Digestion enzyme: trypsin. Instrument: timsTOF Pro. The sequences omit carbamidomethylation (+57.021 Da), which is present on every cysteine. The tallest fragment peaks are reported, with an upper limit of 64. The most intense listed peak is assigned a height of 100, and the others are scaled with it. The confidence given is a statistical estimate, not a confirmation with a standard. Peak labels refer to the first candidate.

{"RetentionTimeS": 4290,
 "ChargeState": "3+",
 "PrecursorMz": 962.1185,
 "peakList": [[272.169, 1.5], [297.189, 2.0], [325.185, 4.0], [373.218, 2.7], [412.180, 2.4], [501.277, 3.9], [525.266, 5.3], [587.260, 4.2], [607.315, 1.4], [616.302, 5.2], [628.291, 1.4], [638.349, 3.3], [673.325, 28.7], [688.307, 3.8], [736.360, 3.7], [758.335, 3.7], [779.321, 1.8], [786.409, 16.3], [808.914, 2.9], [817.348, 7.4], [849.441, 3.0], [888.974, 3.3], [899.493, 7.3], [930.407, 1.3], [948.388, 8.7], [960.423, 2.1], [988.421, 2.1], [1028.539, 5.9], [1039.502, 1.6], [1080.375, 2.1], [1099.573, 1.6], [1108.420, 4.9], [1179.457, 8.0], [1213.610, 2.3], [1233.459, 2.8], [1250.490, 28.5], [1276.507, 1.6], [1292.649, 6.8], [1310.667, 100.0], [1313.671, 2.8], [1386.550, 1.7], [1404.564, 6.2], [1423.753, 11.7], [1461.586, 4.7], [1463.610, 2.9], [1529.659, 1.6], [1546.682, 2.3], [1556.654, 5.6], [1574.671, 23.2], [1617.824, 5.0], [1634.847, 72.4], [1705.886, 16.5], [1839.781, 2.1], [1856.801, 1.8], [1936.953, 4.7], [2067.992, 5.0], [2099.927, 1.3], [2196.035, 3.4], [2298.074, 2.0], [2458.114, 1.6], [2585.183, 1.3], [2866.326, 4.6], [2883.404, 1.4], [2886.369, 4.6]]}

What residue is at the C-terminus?
R, arginine.

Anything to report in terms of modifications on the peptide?
Negative.

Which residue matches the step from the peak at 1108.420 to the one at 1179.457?
Observed 71.037, residue mass 71.037, matched to alanine (A).

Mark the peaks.
y2 at 272.169, y3 at 373.218, y4 at 501.277, y5 at 616.302, y6 at 673.325, y7 at 786.409, y8 at 899.493, y9 at 1028.539, y10 at 1099.573, y11 at 1213.610, y11 2+ at 607.315, y12 at 1310.667, y13 at 1423.753, y15 at 1634.847, y16 at 1705.886, y18 at 1936.953, y19 at 2067.992, y21 at 2298.074, y22 at 2458.114, b5 at 587.260, b6 at 688.307, b7 at 817.348, b8 at 948.388, b9 at 1108.420, b10 at 1179.457, b11 at 1250.490, b13 at 1461.586, b14 at 1574.671, b17 at 1856.801, y12-H2O at 1292.649, y15-NH3 at 1617.824, y15-H2O 2+ at 808.914, b11-NH3 at 1233.459, b14-H2O at 1556.654, b17-NH3 at 1839.781, a14 at 1546.682, internal PNI at 325.185, internal PNAE at 412.180, internal PNAEI at 525.266, internal PNAEIL at 638.349

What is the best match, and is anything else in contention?
GIQQCTEMCAAPNIPNAEILGDQTPR
Confidence: very high, 99%